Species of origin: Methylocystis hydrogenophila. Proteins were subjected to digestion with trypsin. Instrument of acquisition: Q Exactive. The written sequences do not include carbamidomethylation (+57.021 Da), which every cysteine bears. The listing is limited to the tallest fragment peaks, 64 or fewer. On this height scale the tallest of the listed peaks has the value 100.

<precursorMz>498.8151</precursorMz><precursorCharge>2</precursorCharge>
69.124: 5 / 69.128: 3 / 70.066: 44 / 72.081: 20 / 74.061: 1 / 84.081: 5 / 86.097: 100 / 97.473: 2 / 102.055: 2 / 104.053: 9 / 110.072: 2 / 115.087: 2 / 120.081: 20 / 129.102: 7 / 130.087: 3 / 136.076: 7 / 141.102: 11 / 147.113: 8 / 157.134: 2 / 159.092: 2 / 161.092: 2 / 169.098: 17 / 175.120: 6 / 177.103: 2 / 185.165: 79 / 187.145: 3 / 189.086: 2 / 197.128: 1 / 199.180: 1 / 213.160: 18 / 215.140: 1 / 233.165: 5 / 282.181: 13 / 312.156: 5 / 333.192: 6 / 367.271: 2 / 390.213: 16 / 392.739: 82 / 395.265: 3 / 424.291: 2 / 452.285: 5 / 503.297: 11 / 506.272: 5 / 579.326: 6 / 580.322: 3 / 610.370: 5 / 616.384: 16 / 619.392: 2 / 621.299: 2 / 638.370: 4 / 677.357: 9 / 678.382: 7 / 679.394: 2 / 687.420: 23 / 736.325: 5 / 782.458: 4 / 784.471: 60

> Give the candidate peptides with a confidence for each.
IVPALLGWK
Reliability: 0.99

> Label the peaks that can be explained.
- 147.113: y1
- 333.192: y2
- 390.213: y3
- 503.297: y4
- 616.384: y5
- 687.420: y6
- 784.471: y7
- 392.739: y7++
- 213.160: b2
- 129.102: y1-H2O
- 130.087: y1-NH3
- 185.165: a2
- 141.102: int(PA-CO)
- 169.098: int(PA)
- 197.128: int(VP)
- 282.181: int(PAL)
- 395.265: int(PALL)
- 452.285: int(PALLG)
- 638.370: int(PALLGW)
- 70.066: imm. P
- 72.081: imm. V
- 84.081: imm. K-NH3
- 86.097: imm. L/I
- 159.092: imm. W

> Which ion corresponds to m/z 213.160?
Ion b2 is the peak at m/z 213.160: the first 2 residues (IV), charge 1+.

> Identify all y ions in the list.
y1, y2, y3, y4, y5, y6 and y7.

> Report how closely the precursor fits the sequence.
Calc. m/z 498.8157, error -1.1 ppm.

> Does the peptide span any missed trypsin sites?
No missed sites.